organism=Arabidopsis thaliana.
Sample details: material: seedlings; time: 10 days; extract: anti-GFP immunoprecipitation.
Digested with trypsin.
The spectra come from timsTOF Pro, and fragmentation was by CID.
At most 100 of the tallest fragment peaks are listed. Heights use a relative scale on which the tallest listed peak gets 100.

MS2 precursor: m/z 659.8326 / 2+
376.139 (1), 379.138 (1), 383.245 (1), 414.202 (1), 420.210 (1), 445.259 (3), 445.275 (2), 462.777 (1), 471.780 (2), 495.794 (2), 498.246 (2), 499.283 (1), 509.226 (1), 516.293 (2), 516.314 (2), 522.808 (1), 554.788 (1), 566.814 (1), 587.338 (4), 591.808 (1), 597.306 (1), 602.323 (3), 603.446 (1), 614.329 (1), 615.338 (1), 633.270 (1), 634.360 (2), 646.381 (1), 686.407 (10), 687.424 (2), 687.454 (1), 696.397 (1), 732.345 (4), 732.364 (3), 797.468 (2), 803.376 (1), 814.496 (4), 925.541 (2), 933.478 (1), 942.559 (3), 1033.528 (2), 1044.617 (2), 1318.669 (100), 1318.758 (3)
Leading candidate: DC(cam)TQKVAAGNVR (confidence 0.99)
Modifications: carbamidomethylation on C2
Molecular formula: C52H91N19O19S
Theoretical neutral mass: 1317.6459 Da
Precursor mass error: +3.6 ppm
Matched intensity: 77%
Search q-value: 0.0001
Observed mass: 1317.651 Da
Order taken from the database: C2-T3, G9-R12
Fragment ions: {"445.259": "y4", "516.293": "y5", "587.338": "y6", "686.407": "y7", "814.496": "y8", "942.559": "y9", "471.780": "y9++", "602.323": "y11++", "633.270": "b5", "732.345": "b6", "803.376": "b7", "797.468": "y8-NH3", "925.541": "y9-NH3", "1318.669": "parent"}